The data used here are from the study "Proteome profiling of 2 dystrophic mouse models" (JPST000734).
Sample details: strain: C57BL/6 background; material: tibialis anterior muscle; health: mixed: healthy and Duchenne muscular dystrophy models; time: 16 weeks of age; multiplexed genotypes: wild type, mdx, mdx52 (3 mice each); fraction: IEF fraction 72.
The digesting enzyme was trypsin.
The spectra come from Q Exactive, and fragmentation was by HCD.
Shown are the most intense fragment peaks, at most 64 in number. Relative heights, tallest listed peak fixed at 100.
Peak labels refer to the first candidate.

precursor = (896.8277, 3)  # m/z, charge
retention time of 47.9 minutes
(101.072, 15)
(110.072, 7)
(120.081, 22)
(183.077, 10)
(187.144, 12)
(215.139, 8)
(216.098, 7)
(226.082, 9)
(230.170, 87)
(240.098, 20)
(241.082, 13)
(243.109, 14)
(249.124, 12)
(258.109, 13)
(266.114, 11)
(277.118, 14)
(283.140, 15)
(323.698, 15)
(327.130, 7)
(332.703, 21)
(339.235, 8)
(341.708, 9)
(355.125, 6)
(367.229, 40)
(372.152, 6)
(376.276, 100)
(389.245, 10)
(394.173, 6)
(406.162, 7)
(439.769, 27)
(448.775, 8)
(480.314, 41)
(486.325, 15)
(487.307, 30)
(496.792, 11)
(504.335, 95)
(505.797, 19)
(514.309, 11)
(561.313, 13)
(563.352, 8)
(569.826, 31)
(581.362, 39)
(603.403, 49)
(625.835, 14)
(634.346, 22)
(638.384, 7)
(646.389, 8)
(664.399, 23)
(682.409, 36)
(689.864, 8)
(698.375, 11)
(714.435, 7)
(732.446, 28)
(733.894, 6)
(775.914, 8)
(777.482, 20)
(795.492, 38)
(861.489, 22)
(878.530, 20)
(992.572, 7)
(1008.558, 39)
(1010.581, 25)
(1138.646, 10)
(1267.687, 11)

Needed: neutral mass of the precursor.
Taking the proton mass 1.00728 off the m/z and then multiplying by 3 gives 2687.461 Da.

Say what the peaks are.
[(101.072, "immonium Q"), (110.072, "immonium H"), (120.081, "immonium F"), (187.144, "internal LT-CO"), (215.139, "internal LT"), (216.098, "internal TN"), (230.170, "intact tag"), (240.098, "internal QE-H2O"), (243.109, "internal NQ"), (249.124, "internal FE-CO"), (258.109, "internal QE"), (277.118, "internal FE"), (332.703, "b4-H2O^2"), (339.235, "a1"), (341.708, "b4^2"), (367.229, "b1"), (372.152, "internal NQE"), (376.276, "y1"), (389.245, "b5-H2O^2"), (406.162, "internal FEE"), (439.769, "b6-H2O^2"), (448.775, "b6^2"), (480.314, "b2"), (486.325, "y2-H2O"), (487.307, "y2-NH3"), (496.792, "b7-H2O^2"), (504.335, "y2"), (505.797, "b7^2"), (563.352, "b3-H2O"), (569.826, "b8^2"), (581.362, "b3"), (603.403, "y3"), (625.835, "b9-NH3^2"), (634.346, "b9^2"), (664.399, "b4-H2O"), (682.409, "b4"), (689.864, "b10-NH3^2"), (698.375, "b10^2"), (714.435, "y4-H2O"), (732.446, "y4"), (733.894, "b11^2"), (775.914, "y11^2"), (777.482, "b5-H2O"), (795.492, "b5"), (861.489, "y5"), (878.530, "b6-H2O"), (992.572, "b7-H2O"), (1008.558, "y6"), (1010.581, "b7"), (1138.646, "b8"), (1267.687, "b9")]

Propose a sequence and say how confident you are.
[TMT6plex]-HLTTLTNQEQATIFEEVQK[TMT6plex]
Match confidence: confident, 99%

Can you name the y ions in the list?
y1, y2, y3, y4, y5, y6 and y11.

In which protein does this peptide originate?
TBC1 domain family member 1 (Tbc1d1, Q60949), residues 411 to 429.

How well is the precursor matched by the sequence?
m/z (calc) = 896.8251; error = +2.9 ppm.

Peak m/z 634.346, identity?
The peak at m/z 634.346 comes from b9^2, that is, the first 9 residues (HLTTLTNQE), charge 2+.